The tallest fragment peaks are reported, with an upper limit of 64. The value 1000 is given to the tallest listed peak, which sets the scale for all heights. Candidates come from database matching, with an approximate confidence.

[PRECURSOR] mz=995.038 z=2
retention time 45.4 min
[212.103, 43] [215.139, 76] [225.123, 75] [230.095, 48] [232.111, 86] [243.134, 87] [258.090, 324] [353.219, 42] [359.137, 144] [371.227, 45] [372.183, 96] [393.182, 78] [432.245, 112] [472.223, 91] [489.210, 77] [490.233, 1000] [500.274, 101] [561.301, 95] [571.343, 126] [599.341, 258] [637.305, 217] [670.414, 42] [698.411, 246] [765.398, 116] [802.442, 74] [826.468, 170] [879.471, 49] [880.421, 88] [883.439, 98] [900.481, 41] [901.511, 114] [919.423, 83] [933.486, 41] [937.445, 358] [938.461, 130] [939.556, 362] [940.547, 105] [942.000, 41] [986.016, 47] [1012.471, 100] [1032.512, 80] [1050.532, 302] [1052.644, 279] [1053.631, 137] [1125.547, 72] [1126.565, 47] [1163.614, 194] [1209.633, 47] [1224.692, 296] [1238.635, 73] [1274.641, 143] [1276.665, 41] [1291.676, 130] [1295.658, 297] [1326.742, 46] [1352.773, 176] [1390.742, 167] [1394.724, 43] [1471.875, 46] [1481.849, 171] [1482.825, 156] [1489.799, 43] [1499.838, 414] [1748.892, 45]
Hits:
1) KLEEVVQILGDKFPC(+57.02)TL (confidence 0.99)
PTMs: carbamidomethylation on C15; Chemical formula: C90H149N21O27S; Monoisotopic mass: 1988.0652 Da; Species: Homo sapiens; Order not shown by the fragments: K1-E3, C15-L17
Ions assigned: y2-18 (215.14), int. LE-18 (225.12), int. PC(+57.02)-28 (230.10), int. LE (243.13), int. PC(+57.02) (258.09), b3-18 (353.22), int. PC(+57.02)T (359.14), b3 (371.23), y3 (393.18), y4-18 (472.22), y4 (490.23), b4 (500.27), a5 (571.34), b5 (599.34), y5 (637.31), a6 (670.41), b6 (698.41), y6 (765.40), b7 (826.47), y7 (880.42), y8 (937.45), b8 (939.56), y9-18 (1032.51), y9 (1050.53), b9 (1052.64), y10 (1163.61), b11 (1224.69), y11-17 (1274.64), y11 (1291.68), b12 (1352.77), y12 (1390.74), b13-18 (1481.85), b13-17 (1482.83), y13 (1489.80), b13 (1499.84)

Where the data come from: Sample from Homo sapiens. Sample details: run type: fraction series; strain: Hep3B; material: cells; health: hepatocellular carcinoma; method: Q Exactive, data-dependent LC-MS/MS; fraction: fraction 16. How were the ions fragmented? By HCD.